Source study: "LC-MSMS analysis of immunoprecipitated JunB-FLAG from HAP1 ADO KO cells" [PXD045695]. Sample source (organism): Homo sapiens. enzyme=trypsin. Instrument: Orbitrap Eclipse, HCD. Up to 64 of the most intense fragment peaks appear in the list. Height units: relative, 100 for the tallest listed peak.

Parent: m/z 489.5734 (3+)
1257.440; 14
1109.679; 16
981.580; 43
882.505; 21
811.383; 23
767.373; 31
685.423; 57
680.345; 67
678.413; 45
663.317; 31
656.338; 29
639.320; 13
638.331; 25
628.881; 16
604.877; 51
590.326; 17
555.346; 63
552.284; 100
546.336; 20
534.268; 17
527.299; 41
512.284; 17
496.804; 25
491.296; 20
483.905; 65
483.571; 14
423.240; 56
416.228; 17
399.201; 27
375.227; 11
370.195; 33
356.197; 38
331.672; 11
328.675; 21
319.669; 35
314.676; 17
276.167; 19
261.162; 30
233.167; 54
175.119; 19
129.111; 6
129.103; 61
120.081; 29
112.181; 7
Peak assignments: 175.119 [y1+]; 276.167 [y2+]; 423.240 [y3+]; 552.284 [y4+]; 680.345 [y5+]; 811.383 [y6+]; 399.201 [b3+]; 527.299 [b4+]; 656.338 [b5+]; 328.675 [b5++]; 534.268 [y4-H2O+]; 663.317 [y5-NH3+]; 331.672 [y5-H2O++]; 638.331 [b5-H2O+]; 639.320 [b5-NH3+]; 319.669 [b5-H2O++]; 483.571 [prec-H2O+++]; 483.905 [prec-NH3+++]; 120.081 [imm F]
Top hit: [Acetyl]-AREKEMQEFTR, probability 0.98
Molecular formula: C61H99N19O21S; Calculated monoisotopic mass: 1465.6984 Da; Precursor error: +0.0 ppm; Matched intensity: 47%; Backbone bonds with an ion: 8 of 10; Protein's organism: Homo sapiens; Observed mass: 1465.698 Da
Probably co-isolated: LFVKVEKIHEKV (3+, m/z 490.30): 261.162 [b2+]; 375.227 [y3+]; 512.284 [y4+]; 981.580 [y8+]; 1109.679 [y9+]